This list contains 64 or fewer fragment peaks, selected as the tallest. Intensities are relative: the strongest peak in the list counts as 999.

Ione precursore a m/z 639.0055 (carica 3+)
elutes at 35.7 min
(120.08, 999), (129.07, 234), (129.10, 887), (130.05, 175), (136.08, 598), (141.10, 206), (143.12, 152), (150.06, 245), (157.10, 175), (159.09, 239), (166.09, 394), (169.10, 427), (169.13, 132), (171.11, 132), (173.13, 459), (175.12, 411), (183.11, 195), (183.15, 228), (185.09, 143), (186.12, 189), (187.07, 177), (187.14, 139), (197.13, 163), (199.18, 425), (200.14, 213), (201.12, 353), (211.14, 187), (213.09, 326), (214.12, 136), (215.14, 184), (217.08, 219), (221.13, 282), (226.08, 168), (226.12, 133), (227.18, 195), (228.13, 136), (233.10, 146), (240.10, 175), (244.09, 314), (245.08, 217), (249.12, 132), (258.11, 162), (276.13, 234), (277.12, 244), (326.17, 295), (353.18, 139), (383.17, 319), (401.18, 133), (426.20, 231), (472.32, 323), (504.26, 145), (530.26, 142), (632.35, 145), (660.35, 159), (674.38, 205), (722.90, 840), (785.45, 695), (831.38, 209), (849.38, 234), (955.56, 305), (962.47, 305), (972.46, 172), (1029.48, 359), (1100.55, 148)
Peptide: GGENLPPSAHGIPTDLLAR - 0.90
Mods: none | Molecular formula: C83H135N25O27 | Calculated mass: 1913.9959 Da | Mass error: -0.7 ppm | Explained intensity: 19% | Cleavages seen: 7 of 18 | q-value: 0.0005
Fragment annotation: 175.12 is y1, 226.08 is b3-H2O, 244.09 is b3, 472.32 is y4, 674.38 is y13^2+, 722.90 is y14^2+, 785.45 is y7, 955.56 is y9

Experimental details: Sample details: organism: Alternaria alternata; material: resting conidia. Enzymatic digestion was performed using trypsin. Spectra were acquired on Q Exactive.